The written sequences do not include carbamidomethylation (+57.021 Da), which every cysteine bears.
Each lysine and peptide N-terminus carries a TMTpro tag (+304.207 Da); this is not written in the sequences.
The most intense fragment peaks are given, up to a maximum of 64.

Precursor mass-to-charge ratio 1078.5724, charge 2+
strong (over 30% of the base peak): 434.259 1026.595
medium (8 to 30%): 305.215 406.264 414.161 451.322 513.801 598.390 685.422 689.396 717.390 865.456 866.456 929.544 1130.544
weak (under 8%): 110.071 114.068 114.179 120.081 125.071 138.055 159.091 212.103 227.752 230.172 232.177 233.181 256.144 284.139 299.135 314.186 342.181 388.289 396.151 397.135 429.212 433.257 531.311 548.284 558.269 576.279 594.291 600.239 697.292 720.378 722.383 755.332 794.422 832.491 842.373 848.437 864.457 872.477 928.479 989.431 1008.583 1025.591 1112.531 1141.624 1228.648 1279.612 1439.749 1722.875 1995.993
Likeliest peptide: EPWPNSDPPFSFK 99%
Modifications: only the fixed ones | Formula: C90[13C]14H148N18[15N]4O27 | Monoisotopic mass: 2155.1235 Da | Precursor error: +3.1 ppm | Explained intensity: 81% | Bonds covered: 11 of 12 | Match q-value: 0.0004 | Organism: Homo sapiens | Measured neutral mass: 2155.130 Da | Order not shown by the fragments: P4-N5
What each peak is: 451.322 y1, 598.390 y2, 685.422 y3, 832.491 y4, 929.544 y5, 1026.595 y6, 513.801 y6++, 1141.624 y7, 1228.648 y8, 1439.749 y10, 720.378 y10++, 1722.875 y12, 434.259 b1, 531.311 b2, 717.390 b3, 928.479 b5, 1130.544 b7, 1008.583 y6-H2O, 1112.531 b7-H2O, 406.264 a1, 689.396 a3, 212.103 PN internal, 256.144 PW-CO internal, 284.139 PW internal, 299.135 PNS internal, 342.181 PPF internal, 414.161 PNSD internal, 429.212 PPFS internal, 576.279 PPFSF internal, 697.292 PWPNSD internal, 120.081 imm. F, 159.091 imm. W, 305.215 intact tag

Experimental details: The origin of the sample is Homo sapiens. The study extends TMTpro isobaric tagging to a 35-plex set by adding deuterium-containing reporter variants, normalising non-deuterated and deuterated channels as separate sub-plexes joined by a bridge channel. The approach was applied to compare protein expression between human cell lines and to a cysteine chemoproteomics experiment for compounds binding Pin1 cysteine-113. Recorded for this sample: material: cells. The protease used was trypsin. The experiment used HCD for fragmentation.